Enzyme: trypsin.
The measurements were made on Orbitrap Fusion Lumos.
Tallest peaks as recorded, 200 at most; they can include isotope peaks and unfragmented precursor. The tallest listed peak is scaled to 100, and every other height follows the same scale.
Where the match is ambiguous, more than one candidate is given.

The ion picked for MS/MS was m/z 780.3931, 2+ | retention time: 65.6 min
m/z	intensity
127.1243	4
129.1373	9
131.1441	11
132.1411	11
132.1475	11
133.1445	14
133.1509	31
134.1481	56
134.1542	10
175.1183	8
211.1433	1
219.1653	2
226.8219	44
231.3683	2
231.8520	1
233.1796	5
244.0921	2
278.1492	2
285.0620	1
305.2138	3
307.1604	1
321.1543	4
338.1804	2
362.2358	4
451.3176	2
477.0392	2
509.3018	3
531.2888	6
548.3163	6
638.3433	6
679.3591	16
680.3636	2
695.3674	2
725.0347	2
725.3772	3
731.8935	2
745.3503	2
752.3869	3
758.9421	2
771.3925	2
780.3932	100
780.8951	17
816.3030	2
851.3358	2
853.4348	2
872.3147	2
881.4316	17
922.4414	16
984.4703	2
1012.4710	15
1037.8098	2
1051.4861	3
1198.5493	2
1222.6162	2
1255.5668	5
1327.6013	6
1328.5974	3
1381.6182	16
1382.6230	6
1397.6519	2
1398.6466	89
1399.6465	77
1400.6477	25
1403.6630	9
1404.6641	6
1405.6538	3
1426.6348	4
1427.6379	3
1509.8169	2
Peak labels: {"780.3932": "precursor(2+)", "134.1481": "tag reporter", "133.1509": "tag reporter", "780.8951": "precursor(2+) M+1", "881.4316": "b6", "679.3591": "y5", "922.4414": "y8", "1012.4710": "b7", "133.1445": "tag reporter", "132.1475": "tag reporter", "131.1441": "tag reporter", "132.1411": "tag reporter", "134.1542": "tag reporter", "129.1373": "tag reporter", "175.1183": "y1", "548.3163": "y4", "531.2888": "y4-NH3", "638.3433": "b3", "321.1543": "y2-NH3", "127.1243": "tag reporter", "362.2358": "b1", "1051.4861": "y9", "509.3018": "b2", "305.2138": "tag ion", "752.3869": "b5", "853.4348": "a6", "984.4703": "a7", "695.3674": "b4", "1222.6162": "b9", "338.1804": "y2", "680.3636": "y5 M+1", "1198.5493": "y10", "244.0921": "int EGG", "771.3925": "precursor-H2O(2+)"}
Call: [TMTpro]-GFEGGQ[Deamidated]MPLYR
ID confidence: 99%
Modifications: a TMTpro tag on the N-terminus and deamidation on Q6
Precursor mass error: -3.7 ppm
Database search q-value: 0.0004
Observed mass: 1558.772 Da